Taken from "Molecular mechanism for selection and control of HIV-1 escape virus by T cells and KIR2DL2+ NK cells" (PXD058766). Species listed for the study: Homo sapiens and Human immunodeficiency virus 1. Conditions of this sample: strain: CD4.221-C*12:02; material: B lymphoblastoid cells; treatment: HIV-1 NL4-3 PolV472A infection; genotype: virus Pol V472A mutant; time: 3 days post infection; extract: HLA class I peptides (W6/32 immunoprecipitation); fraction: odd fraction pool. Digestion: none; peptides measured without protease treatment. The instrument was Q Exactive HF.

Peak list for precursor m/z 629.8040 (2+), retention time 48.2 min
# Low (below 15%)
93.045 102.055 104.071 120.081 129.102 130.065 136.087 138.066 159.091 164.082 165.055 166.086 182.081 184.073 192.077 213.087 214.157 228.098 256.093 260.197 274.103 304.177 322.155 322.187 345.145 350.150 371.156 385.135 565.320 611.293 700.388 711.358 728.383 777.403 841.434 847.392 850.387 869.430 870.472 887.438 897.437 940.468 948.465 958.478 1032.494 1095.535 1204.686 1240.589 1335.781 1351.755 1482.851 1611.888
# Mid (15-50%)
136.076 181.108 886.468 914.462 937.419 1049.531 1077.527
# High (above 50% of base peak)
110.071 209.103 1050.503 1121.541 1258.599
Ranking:
1. HAISRYWYY [0.99]
Modifications: none; Chemical formula: C62H79N15O14; Matched intensity: 83%; Taxon: Homo sapiens
Interpreted peaks: 110.071 = H immonium; 209.103 = b2; 1050.503 = y7; 1258.599 = parent; 1121.541 = y8; 914.462 = b7; 181.108 = a2; 1077.527 = b8; 136.076 = Y immonium; 937.419 = y6; 1049.531 = a8; 886.468 = a7; 304.177 = b3-H2O; 182.081 = y1; 345.145 = y2; 728.383 = b6; 322.187 = b3; 565.320 = b5; 159.091 = W immonium; 897.437 = b7-NH3; 711.358 = b6-NH3; 850.387 = y5; 322.155 = int. YW-CO; 350.150 = int. YW; 700.388 = a6; 1032.494 = y7-H2O